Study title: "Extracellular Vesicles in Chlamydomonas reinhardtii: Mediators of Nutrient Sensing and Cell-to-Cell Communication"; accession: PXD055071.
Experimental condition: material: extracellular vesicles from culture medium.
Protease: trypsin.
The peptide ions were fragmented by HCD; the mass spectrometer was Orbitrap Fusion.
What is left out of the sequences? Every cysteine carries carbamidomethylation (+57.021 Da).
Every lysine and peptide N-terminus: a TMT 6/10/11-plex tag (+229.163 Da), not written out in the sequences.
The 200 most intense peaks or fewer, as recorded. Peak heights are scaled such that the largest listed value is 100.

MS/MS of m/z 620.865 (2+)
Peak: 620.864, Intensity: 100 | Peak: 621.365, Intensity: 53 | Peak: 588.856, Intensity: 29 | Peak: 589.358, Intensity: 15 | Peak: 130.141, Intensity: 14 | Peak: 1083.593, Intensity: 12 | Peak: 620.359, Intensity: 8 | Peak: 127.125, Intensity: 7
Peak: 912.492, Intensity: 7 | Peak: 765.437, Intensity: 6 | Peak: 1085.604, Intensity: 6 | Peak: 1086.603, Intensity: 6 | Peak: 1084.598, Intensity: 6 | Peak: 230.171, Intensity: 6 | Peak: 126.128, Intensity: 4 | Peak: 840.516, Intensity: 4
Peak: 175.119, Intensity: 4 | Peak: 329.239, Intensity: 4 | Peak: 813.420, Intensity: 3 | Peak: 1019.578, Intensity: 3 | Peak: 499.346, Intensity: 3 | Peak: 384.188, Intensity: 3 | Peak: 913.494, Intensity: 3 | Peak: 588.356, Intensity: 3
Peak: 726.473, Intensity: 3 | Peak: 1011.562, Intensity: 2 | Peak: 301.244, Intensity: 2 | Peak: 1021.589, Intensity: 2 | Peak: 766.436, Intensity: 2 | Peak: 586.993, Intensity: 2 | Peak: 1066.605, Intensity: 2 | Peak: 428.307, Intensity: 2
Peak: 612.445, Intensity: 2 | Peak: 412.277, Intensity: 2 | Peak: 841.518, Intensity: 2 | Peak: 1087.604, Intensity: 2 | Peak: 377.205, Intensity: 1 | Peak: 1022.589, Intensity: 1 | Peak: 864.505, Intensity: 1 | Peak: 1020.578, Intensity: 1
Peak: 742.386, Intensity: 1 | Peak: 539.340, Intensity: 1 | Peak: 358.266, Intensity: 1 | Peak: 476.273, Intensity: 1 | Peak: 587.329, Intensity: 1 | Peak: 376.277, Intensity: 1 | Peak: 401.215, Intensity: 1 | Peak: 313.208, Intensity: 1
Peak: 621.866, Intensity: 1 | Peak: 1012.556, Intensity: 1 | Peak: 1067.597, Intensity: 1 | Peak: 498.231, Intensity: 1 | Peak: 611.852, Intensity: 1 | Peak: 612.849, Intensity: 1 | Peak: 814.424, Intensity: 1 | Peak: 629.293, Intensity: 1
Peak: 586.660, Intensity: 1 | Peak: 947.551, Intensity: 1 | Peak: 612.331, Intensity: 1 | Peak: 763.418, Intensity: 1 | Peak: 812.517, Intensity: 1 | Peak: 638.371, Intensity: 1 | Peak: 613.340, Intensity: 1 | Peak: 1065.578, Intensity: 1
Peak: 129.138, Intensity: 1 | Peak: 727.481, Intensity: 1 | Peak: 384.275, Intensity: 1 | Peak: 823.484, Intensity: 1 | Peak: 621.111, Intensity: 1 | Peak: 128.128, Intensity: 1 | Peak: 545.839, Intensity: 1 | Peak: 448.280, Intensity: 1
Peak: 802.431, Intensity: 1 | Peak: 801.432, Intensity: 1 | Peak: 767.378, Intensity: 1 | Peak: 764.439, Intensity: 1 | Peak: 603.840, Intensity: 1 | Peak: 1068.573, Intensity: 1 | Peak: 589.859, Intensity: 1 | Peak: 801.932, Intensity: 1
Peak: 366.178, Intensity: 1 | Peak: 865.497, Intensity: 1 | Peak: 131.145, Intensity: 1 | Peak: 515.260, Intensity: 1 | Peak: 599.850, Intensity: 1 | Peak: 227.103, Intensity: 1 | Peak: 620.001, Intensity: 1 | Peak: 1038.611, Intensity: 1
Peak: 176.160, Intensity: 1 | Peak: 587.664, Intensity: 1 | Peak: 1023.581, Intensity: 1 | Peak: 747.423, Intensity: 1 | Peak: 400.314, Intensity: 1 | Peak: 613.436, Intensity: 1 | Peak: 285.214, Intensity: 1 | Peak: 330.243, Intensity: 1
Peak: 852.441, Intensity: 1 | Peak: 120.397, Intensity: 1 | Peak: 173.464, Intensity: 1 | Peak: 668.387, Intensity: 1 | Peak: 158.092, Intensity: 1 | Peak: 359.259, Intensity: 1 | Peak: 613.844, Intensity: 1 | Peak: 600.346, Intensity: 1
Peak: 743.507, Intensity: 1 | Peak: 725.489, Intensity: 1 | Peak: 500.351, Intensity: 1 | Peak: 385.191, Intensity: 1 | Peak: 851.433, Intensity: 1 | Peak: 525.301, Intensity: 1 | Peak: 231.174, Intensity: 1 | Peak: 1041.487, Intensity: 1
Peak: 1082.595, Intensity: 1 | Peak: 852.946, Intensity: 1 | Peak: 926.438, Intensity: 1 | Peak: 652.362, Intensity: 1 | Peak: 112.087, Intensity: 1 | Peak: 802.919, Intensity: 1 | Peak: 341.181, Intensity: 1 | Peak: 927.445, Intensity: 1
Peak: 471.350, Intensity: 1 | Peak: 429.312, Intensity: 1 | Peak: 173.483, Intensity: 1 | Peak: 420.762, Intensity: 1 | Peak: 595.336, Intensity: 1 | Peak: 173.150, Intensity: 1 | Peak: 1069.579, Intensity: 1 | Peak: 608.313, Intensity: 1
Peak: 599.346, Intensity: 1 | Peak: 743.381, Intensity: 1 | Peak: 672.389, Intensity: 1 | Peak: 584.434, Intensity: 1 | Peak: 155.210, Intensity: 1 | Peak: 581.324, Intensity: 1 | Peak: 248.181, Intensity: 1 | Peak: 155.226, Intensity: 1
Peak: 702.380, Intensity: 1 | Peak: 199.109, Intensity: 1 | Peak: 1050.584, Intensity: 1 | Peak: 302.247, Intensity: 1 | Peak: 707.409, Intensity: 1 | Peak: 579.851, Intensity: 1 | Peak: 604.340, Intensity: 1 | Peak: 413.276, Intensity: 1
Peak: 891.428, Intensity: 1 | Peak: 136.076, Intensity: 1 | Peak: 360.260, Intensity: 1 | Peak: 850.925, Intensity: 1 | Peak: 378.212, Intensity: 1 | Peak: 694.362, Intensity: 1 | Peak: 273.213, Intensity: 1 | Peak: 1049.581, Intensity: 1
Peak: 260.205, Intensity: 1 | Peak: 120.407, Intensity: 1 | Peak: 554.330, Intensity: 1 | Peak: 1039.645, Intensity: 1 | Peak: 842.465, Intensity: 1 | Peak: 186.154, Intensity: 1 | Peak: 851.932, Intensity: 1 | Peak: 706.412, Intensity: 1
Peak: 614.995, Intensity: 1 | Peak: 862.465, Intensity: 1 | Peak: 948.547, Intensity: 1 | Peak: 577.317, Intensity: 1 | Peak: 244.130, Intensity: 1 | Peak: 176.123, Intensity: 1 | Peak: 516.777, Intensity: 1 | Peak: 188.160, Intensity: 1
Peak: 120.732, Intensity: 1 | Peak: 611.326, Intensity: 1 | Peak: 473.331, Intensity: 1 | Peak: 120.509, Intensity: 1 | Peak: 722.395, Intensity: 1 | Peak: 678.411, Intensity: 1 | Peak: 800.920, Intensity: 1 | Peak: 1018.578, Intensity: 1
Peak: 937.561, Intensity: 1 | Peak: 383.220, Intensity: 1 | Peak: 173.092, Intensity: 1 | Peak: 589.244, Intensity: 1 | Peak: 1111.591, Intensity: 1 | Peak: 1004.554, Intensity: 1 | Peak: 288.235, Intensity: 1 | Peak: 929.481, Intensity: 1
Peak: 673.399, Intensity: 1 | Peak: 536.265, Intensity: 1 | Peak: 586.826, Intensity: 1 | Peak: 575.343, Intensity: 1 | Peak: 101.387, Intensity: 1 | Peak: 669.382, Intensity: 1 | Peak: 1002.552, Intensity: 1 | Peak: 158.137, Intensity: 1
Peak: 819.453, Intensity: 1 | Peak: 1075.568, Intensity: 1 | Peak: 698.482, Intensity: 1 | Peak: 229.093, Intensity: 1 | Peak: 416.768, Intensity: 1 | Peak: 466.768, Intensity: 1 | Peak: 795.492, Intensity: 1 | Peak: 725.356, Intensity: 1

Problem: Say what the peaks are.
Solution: 175.12 y1 +R; 401.22 y3 +PE; 515.26 y4 +N; 742.39 y6 +IN; 813.42 y7 +A; 912.49 y8 +V; 329.24 b1 +V; 428.31 b2 +V; 499.35 b3 +A; 726.47 b5 +IN; 840.52 b6 +N; 937.56 b7 +P; 1066.61 b8 +E; 158.09 y1-NH3; 384.19 y3-NH3; 498.23 y4-NH3; 725.36 y6-NH3; 823.48 b6-NH3; 1049.58 b8-NH3; 301.24 a1; 400.31 a2; 471.35 a3; 698.48 a5; 812.52 a6; 1038.61 a8; 620.86 p^2; 112.09 Imm-R-NH3; 230.17 intact tag; 126.13 reporter ion; 127.13 reporter ion; 128.13 reporter ion; 129.14 reporter ion; 130.14 reporter ion; 131.15 reporter ion; 176.12 y1 13C; 231.17 intact tag 13C; 302.25 a1 13C; 330.24 b1 13C; 385.19 y3-NH3 13C; 429.31 b2 13C; 500.35 b3 13C; 621.37 p^2 13C; 621.87 p^2 13C2; 727.48 b5 13C; 814.42 y7 13C; 841.52 b6 13C; 913.49 y8 13C; 1050.58 b8-NH3 13C

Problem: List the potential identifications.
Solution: VVAINNPER
Reliability: confident
Other candidates: nothing close

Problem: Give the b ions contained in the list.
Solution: b1, b2, b3, b5, b6, b7 and b8.

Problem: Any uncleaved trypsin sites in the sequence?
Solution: None present.

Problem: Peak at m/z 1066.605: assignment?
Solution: m/z 1066.605 is identified as b8, representing the first 8 residues (VVAINNPE), charge 1+.